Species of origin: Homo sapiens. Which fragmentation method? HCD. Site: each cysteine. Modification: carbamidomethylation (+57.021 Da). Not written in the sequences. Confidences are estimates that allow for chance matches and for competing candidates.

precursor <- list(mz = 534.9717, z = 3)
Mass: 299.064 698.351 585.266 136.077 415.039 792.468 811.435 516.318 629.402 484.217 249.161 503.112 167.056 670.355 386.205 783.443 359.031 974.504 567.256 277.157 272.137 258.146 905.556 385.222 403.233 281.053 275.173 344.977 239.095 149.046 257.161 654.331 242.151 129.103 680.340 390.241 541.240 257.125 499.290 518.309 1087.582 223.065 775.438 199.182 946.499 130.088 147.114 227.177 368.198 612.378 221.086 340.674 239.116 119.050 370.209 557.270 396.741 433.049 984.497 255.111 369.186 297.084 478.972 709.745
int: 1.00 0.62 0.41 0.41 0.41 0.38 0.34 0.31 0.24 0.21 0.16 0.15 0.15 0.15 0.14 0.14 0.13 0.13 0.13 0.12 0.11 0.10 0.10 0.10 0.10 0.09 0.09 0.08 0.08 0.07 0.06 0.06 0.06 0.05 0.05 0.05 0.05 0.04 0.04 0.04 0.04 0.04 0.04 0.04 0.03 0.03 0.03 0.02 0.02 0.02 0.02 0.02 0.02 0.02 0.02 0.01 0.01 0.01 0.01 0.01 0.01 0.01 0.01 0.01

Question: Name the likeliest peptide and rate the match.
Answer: RDPDTLLYLLQQK
Confidence: 0.99

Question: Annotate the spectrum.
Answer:
129.103  y1-H2O
130.088  y1-NH3
136.077  imm. Y
147.114  y1
199.182  int. LL-CO
227.177  int. LL
242.151  int. LQ
249.161  int. LY-CO
255.111  b2-NH3
257.125  int. QQ
257.161  y2-H2O
258.146  y2-NH3
272.137  b2
275.173  y2
277.157  int. LY
340.674  b6-H2O 2+
370.209  int. LQQ
385.222  y3-H2O
386.205  y3-NH3
390.241  int. LLY
396.741  y6 2+
403.233  y3
484.217  b4
499.290  y4-NH3
516.318  y4
557.270  a5
567.256  b5-H2O
585.266  b5
612.378  y5-NH3
629.402  y5
670.355  a6
680.340  b6-H2O
698.351  b6
775.438  y6-NH3
783.443  a7
792.468  y6
811.435  b7
905.556  y7
974.504  b8
1087.582  b9

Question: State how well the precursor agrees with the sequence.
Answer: theoretical_mz=534.9665; error=+9.7 ppm.

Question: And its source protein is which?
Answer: Nuclear receptor-binding factor 2 (NRBF2, Q96F24), residues 136 to 148.